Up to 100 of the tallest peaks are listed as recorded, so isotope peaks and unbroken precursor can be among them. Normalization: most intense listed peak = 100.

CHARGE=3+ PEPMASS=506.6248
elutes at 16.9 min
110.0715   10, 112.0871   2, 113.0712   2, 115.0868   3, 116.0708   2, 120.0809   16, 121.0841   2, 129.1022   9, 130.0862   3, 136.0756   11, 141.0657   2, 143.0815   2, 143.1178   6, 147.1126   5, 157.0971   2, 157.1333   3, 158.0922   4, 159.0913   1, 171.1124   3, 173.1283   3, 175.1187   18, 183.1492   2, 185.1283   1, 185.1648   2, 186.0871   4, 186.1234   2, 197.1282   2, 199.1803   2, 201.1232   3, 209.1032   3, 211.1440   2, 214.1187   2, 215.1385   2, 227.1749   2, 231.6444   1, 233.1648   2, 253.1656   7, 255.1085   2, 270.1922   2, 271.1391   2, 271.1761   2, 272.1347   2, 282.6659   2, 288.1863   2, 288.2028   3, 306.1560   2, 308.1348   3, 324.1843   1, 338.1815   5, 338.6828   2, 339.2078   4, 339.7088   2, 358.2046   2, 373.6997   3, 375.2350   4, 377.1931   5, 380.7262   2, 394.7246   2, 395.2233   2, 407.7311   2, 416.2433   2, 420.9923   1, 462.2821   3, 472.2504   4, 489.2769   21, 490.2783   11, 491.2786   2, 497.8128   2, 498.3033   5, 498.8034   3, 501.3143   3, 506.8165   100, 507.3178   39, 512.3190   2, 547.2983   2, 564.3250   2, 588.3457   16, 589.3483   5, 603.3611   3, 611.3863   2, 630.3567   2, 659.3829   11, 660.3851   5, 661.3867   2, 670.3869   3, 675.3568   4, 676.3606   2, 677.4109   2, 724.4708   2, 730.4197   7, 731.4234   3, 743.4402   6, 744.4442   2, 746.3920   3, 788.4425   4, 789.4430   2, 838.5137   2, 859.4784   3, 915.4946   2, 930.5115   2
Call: LPAHAIGQAAVNSLR (99%)
Elemental formula: C66H112N22O19; Calculated monoisotopic mass: 1516.8474 Da; Precursor mass error: +3.4 ppm; Bond coverage: 9 of 14; Stretches of unproven order: L1-P2, A3-I6, G7-Q8
Identified fragments: 110.0715 [imm. H]; 112.0871 [imm. R-NH3]; 158.0922 [y1-NH3+]; 175.1187 [y1+]; 183.1492 [a2+]; 211.1440 [b2+]; 270.1922 [y2-H2O+]; 271.1391 [int. QAA]; 271.1761 [y2-NH3+]; 288.2028 [y2+]; 306.1560 [int. PAH]; 358.2046 [y3-NH3+]; 375.2350 [y3+]; 377.1931 [int. PAHA]; 394.7246 [b8++]; 395.2233 [b8++ M+1]; 472.2504 [y4-NH3+]; 489.2769 [y4+]; 490.2783 [int. PAHAI]; 491.2786 [int. PAHAI M+1]; 547.2983 [int. PAHAIG]; 588.3457 [y5+]; 589.3483 [y5+ M+1]; 603.3611 [b6+]; 659.3829 [y6+]; 660.3851 [y6+ M+1]; 661.3867 [y6+ M+2]; 730.4197 [y7+]; 731.4234 [y7+ M+1]; 788.4425 [b8+]; 789.4430 [b8+ M+1]; 859.4784 [b9+]; 915.4946 [y9+]; 930.5115 [b10+]

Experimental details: Enzyme: trypsin. Acquisition details: instrument Q Exactive, fragmentation HCD.